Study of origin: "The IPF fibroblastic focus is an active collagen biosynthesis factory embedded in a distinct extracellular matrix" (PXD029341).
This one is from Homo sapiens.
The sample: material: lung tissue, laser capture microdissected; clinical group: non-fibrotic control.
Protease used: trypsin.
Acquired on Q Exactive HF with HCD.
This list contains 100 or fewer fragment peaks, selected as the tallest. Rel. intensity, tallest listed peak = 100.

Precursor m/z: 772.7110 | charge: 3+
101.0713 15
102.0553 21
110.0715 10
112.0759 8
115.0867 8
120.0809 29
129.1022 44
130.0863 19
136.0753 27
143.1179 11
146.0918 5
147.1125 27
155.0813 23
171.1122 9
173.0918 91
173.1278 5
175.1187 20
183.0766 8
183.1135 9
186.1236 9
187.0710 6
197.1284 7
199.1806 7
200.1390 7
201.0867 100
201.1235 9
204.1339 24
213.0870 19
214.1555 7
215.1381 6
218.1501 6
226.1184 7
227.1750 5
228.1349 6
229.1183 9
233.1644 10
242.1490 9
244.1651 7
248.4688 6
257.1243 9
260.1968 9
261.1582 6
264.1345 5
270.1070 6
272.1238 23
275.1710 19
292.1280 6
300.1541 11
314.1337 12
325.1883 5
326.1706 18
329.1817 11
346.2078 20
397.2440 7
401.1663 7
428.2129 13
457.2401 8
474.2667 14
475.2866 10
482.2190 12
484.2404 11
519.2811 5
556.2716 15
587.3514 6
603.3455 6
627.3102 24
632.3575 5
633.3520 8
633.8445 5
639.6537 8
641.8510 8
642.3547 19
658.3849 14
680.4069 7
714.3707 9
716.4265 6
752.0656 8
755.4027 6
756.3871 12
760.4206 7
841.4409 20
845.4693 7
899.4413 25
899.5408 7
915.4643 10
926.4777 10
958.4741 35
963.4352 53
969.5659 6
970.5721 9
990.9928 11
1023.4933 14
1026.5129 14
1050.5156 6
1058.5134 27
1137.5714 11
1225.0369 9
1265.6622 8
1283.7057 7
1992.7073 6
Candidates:
1. AEAES[Formyl]MYQIKYEELQSLAGK 80%
Measured neutral mass: 2315.111 Da
Peak annotations: imm Q 101.0713; imm E 102.0553; y1-H2O 129.1022; y1-NH3 130.0863; imm Y 136.0753; y1 147.1125; a2 173.0918; b2-H2O 183.0766; y2-H2O 186.1236; b2 201.0867; y2 204.1339; internal LAG 242.1490; b3 272.1238; y3 275.1710; internal LQS 329.1817; b4 401.1663; y5 475.2866; y6 603.3455; y7 716.4265; y8 845.4693; y16 2+ 958.4741; y18 2+ 1058.5134; y10 1137.5714; y11 1265.6622